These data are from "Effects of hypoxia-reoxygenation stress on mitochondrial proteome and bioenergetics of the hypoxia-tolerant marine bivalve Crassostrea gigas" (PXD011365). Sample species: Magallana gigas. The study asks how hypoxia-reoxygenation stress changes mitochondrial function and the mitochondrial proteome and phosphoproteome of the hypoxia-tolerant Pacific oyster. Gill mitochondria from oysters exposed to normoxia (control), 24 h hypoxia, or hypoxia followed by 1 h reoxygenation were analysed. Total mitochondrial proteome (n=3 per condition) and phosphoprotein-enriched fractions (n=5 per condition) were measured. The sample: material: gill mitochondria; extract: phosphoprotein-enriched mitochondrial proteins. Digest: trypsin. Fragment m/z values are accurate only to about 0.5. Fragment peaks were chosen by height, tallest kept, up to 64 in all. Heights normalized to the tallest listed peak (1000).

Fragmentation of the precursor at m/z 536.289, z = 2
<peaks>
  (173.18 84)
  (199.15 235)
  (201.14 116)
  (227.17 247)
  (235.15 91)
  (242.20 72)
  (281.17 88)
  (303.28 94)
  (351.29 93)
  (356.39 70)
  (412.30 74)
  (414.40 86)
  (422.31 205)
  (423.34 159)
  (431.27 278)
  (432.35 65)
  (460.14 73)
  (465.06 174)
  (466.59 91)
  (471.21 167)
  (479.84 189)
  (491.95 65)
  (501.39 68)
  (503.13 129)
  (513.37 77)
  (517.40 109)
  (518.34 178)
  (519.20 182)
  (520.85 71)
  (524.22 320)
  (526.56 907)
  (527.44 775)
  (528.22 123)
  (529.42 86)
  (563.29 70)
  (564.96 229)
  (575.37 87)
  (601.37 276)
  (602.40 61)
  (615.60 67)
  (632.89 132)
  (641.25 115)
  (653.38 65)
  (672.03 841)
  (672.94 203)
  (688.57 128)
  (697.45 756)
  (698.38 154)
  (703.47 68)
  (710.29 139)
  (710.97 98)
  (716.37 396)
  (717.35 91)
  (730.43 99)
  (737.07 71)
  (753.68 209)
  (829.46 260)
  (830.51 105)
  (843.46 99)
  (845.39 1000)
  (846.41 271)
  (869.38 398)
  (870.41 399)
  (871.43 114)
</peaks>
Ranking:
- LLEDGLQQR (confidence 90%)
Modified residues: none; Chemical formula: C45H78N14O16; Cleavages seen: 6 of 8; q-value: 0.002; Stretches of unproven order: G5-L6, Q8-R9
Fragment matches:
<peaks>
  (173.18 84) ?
  (199.15 235) a2
  (201.14 116) ?
  (227.17 247) b2
  (235.15 91) ?
  (242.20 72) ?
  (281.17 88) ?
  (303.28 94) y2
  (351.29 93) ?
  (356.39 70) b3
  (412.30 74) ?
  (414.40 86) ?
  (422.31 205) ?
  (423.34 159) ?
  (431.27 278) y3
  (432.35 65) y3 isotope
  (460.14 73) ?
  (465.06 174) ?
  (466.59 91) ?
  (471.21 167) b4
  (479.84 189) y8++
  (491.95 65) ?
  (501.39 68) ?
  (503.13 129) ?
  (513.37 77) ?
  (517.40 109) ?
  (518.34 178) ?
  (519.20 182) ?
  (520.85 71) ?
  (524.22 320) ?
  (526.56 907) ?
  (527.44 775) ?
  (528.22 123) ?
  (529.42 86) ?
  (563.29 70) ?
  (564.96 229) ?
  (575.37 87) ?
  (601.37 276) y5
  (602.40 61) y5 isotope
  (615.60 67) ?
  (632.89 132) ?
  (641.25 115) ?
  (653.38 65) ?
  (672.03 841) ?
  (672.94 203) ?
  (688.57 128) ?
  (697.45 756) ?
  (698.38 154) ?
  (703.47 68) ?
  (710.29 139) ?
  (710.97 98) ?
  (716.37 396) y6
  (717.35 91) y6 isotope
  (730.43 99) ?
  (737.07 71) ?
  (753.68 209) ?
  (829.46 260) ?
  (830.51 105) ?
  (843.46 99) ?
  (845.39 1000) y7
  (846.41 271) y7 isotope
  (869.38 398) ?
  (870.41 399) ?
  (871.43 114) ?
</peaks>